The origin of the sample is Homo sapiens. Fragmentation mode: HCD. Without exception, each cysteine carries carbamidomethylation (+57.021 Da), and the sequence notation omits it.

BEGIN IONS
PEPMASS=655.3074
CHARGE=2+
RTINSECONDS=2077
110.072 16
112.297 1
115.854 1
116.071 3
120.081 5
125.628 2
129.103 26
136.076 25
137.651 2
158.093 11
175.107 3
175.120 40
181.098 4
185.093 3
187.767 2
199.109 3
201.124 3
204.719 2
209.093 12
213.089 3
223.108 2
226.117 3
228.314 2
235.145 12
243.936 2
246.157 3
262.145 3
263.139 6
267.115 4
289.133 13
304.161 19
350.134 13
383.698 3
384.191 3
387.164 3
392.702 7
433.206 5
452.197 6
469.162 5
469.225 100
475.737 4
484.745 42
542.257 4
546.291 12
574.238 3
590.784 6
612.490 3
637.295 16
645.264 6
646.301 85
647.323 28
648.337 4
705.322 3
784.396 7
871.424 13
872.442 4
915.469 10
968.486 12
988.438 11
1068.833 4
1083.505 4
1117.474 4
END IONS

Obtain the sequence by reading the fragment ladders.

The precursor appears at m/z 655.3074 with charge 2+; its neutral mass is 1308.600 Da.

From the C-terminus, the y series, with water plus one proton (19.018) as its origin:
y1 175.120: +156.102 = R
y2 304.161: +129.041 = E
y3 433.206: +129.045 = E
y4 546.291: +113.085 = L/I
y6 784.396: +238.105 = perhaps H + T (order unknown)
y7 871.424: +87.028 = S
y8 968.486: +97.062 = P
y9 1083.505: +115.019 = D
Delta (MH+ - last y): 226.10 = perhaps E + P (order unknown)

These steps get as far as [226.10]DPS[238.105]LEER, leaving the gaps open. Mass does not tell L from I, so L stands for either.

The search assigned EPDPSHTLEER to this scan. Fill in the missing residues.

226.10 Da is EP, whose residues add up to 226.095.
238.105 Da is HT, whose residues add up to 238.107.
The whole peptide comes to 1308.595 Da, against 1308.600 measured.

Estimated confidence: very strong
Explained peaks:
- 175.120: y1
- 304.161: y2
- 433.206: y3
- 546.291: y4
- 784.396: y6
- 392.702: y6^2
- 871.424: y7
- 968.486: y8
- 484.745: y8^2
- 1083.505: y9
- 542.257: y9^2
- 590.784: y10^2
- 158.093: y1-17
- 383.698: y6-18^2
- 384.191: y6-17^2
- 475.737: y8-18^2
- 209.093: b2-18
- 645.264: b6-18
- 988.438: b9-18
- 1117.474: b10-18
- 199.109: a2
- 646.301: precursor-18^2
- 185.093: int PS
- 213.089: int PD
- 110.072: imm. H